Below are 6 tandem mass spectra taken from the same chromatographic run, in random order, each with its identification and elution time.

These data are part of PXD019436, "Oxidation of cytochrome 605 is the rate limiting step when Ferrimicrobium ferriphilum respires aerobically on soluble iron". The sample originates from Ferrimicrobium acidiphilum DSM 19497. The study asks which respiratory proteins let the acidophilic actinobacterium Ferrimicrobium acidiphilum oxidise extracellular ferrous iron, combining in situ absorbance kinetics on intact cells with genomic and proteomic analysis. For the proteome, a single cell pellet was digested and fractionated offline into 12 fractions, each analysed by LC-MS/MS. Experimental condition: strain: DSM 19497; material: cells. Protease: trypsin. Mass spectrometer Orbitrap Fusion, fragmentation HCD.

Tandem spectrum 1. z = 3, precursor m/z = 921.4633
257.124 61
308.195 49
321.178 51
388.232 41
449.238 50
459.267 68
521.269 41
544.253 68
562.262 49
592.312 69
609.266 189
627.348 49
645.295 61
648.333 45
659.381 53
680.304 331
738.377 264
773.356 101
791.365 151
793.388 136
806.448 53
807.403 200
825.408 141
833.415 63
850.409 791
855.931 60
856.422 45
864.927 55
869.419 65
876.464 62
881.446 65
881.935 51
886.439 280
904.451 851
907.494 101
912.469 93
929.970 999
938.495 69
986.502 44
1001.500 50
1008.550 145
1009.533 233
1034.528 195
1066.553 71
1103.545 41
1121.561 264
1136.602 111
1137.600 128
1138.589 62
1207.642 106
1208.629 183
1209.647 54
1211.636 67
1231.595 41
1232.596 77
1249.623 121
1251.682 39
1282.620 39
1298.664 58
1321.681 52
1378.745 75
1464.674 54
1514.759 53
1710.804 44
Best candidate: AGQASFTQLPPLSGSAQSIAGLAC(cam)QSSK [confident, 99%]
Peaks accounted for:
m/z 257.124: b3
m/z 308.195: internal LPP
m/z 321.178: y3
m/z 449.238: y4
m/z 544.253: b6-H2O
m/z 562.262: b6
m/z 609.266: y5
m/z 645.295: b7-H2O
m/z 680.304: y6
m/z 773.356: b8-H2O
m/z 791.365: b8
m/z 793.388: y7
m/z 850.409: y8
m/z 881.446: y18++
m/z 886.439: b9-H2O
m/z 904.451: b9
m/z 929.970: y19++
m/z 986.502: y20++
m/z 1001.500: b10
m/z 1034.528: y10
m/z 1103.545: y11-H2O
m/z 1121.561: y11
m/z 1211.636: b12
m/z 1232.596: y12-NH3
m/z 1249.623: y12
m/z 1298.664: b13
Likely interfering peptide: FTSQGLAQTTFSIAVNR (2+), giving y3 388.232, y4 459.267, y6 659.381, y7 806.448, b8 833.415, y8 907.494, y9 1008.550, y10 1136.602, y11 1207.642
RT (min): 41.4

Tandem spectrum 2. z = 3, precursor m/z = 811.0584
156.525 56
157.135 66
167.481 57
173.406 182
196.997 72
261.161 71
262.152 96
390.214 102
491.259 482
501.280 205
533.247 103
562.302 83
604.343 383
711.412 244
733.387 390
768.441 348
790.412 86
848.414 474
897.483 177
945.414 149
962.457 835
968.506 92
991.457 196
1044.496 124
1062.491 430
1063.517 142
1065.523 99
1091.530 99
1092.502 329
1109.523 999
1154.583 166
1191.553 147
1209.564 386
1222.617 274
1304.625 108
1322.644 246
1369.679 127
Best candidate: TGVGMSPVFDAFLFNDEITQSR [confident, 99%]
Peaks accounted for:
m/z 261.161: internal FL
m/z 262.152: y2
m/z 390.214: y3
m/z 491.259: y4
m/z 604.343: y5
m/z 733.387: y6
m/z 848.414: y7
m/z 962.457: y8
m/z 991.457: b10
m/z 1062.491: b11
m/z 1092.502: y9-NH3
m/z 1109.523: y9
m/z 1191.553: b12-H2O
m/z 1209.564: b12
m/z 1222.617: y10
m/z 1322.644: b13
m/z 1369.679: y11
RT (min): 52.1

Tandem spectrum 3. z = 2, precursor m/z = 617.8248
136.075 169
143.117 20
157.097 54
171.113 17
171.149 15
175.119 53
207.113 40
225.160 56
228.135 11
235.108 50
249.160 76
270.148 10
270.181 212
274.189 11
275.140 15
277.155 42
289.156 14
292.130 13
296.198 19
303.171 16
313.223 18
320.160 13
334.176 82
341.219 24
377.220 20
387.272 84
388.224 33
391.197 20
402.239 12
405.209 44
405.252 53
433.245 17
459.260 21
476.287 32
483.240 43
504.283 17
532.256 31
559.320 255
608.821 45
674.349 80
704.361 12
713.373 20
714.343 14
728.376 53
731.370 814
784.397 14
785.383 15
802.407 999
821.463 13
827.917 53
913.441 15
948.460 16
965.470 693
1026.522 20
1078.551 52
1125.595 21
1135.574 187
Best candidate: VGLYAGDGDLVR [confident, 99%]
Peaks accounted for:
m/z 136.075: Imm-Y
m/z 143.117: internal GL-CO
m/z 157.097: b2
m/z 171.113: internal GL
m/z 175.119: y1
m/z 207.113: internal YA-CO
m/z 235.108: internal YA
m/z 249.160: internal LY-CO
m/z 270.181: b3
m/z 274.189: y2
m/z 277.155: internal LY
m/z 292.130: internal YAG
m/z 334.176: internal GLY
m/z 387.272: y3
m/z 405.252: a4
m/z 433.245: b4
m/z 476.287: a5
m/z 483.240: y9++
m/z 504.283: b5
m/z 559.320: y5
m/z 608.821: prec-H2O++
m/z 674.349: y6
m/z 714.343: y7-NH3
m/z 731.370: y7
m/z 784.397: y8-H2O
m/z 785.383: y8-NH3
m/z 802.407: y8
m/z 965.470: y9
m/z 1078.551: y10
m/z 1135.574: y11
RT (min): 30.1

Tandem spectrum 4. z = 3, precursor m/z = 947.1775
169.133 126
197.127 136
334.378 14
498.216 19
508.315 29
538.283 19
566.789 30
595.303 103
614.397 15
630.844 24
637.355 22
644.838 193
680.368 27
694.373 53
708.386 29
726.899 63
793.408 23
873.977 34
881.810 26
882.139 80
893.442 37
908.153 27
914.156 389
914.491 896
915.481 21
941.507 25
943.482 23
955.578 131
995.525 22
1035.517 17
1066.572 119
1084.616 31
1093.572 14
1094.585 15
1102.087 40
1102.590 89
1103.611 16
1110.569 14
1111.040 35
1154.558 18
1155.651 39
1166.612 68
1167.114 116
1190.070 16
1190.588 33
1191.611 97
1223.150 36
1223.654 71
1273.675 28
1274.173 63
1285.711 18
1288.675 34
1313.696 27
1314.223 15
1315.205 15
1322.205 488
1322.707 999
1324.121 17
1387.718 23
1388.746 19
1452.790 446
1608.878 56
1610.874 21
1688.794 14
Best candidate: VPPTLEAPAFAHGVPAEAEPLMLIVGGR [confident, 99%]
Peaks accounted for:
m/z 169.133: a2
m/z 197.127: b2
m/z 498.216: internal PAEAE
m/z 508.315: b5
m/z 538.283: internal PPTLE
m/z 614.397: y6
m/z 637.355: b6
m/z 644.838: b13++
m/z 694.373: b14++
m/z 708.386: b7
m/z 726.899: y14++
m/z 914.156: y27+++
m/z 914.491: y27+++ isotope
m/z 941.507: prec-NH3+++
m/z 955.578: y9
m/z 1066.572: y21++
m/z 1084.616: y10
m/z 1093.572: y22-NH3++
m/z 1094.585: b11
m/z 1102.087: y22++
m/z 1102.590: y22++ isotope
m/z 1155.651: y11
m/z 1166.612: y23++
m/z 1167.114: y23++ isotope
m/z 1223.150: y24++
m/z 1223.654: y24++ isotope
m/z 1273.675: y25++
m/z 1274.173: y25++ isotope
m/z 1288.675: b13
m/z 1313.696: y26-NH3++
m/z 1322.205: y26++
m/z 1322.707: y26++ isotope
m/z 1387.718: b14
m/z 1452.790: y14
m/z 1608.878: y16
RT (min): 49.4

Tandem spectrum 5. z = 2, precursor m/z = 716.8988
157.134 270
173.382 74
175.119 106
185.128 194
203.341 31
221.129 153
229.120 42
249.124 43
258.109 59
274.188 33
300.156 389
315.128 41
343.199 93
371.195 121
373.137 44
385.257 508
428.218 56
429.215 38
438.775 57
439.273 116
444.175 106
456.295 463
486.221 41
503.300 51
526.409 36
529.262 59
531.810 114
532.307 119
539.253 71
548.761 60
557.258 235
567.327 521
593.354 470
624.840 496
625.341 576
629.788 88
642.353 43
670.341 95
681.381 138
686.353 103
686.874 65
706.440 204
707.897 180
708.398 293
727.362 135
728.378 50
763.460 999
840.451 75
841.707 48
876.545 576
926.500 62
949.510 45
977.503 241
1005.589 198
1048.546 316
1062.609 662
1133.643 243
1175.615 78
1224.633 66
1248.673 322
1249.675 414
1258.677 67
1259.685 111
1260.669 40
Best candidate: ALDAGELGLHAPIR [confident, 99%]
Peaks accounted for:
m/z 157.134: a2
m/z 175.119: y1
m/z 185.128: b2
m/z 229.120: internal LD
m/z 258.109: internal AGE
m/z 300.156: b3
m/z 343.199: a4
m/z 371.195: b4
m/z 373.137: internal DAGE
m/z 385.257: y3
m/z 428.218: b5
m/z 438.775: y8++
m/z 439.273: y4-NH3
m/z 456.295: y4
m/z 503.300: y9++
m/z 529.262: a6
m/z 531.810: y10++
m/z 532.307: y10++ isotope
m/z 539.253: b6-H2O
m/z 557.258: b6
m/z 567.327: y11++
m/z 593.354: y5
m/z 624.840: y12++
m/z 625.341: y12++ isotope
m/z 670.341: b7
m/z 681.381: y13++
m/z 706.440: y6
m/z 707.897: prec-H2O++
m/z 708.398: prec-H2O++ isotope
m/z 727.362: b8
m/z 763.460: y7
m/z 840.451: b9
m/z 876.545: y8
m/z 949.510: a10
m/z 977.503: b10
m/z 1005.589: y9
m/z 1048.546: b11
m/z 1062.609: y10
m/z 1133.643: y11
m/z 1248.673: y12
m/z 1249.675: y12 isotope
m/z 1258.677: b13
RT (min): 29.7

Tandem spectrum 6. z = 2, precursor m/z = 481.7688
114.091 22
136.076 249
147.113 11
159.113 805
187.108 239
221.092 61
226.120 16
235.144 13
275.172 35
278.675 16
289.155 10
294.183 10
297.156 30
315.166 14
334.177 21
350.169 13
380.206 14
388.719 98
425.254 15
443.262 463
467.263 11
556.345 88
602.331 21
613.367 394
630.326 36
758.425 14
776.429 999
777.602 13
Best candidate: SVYGLPAGAK [confident, 99%]
Peaks accounted for:
m/z 136.076: Imm-Y
m/z 147.113: y1
m/z 159.113: a2
m/z 187.108: b2
m/z 221.092: internal YG
m/z 226.120: internal PAG
m/z 275.172: y3
m/z 278.675: y6++
m/z 297.156: internal PAGA
m/z 334.177: internal YGL
m/z 350.169: b3
m/z 380.206: y8-NH3++
m/z 388.719: y8++
m/z 443.262: y5
m/z 556.345: y6
m/z 613.367: y7
m/z 776.429: y8
RT (min): 51.0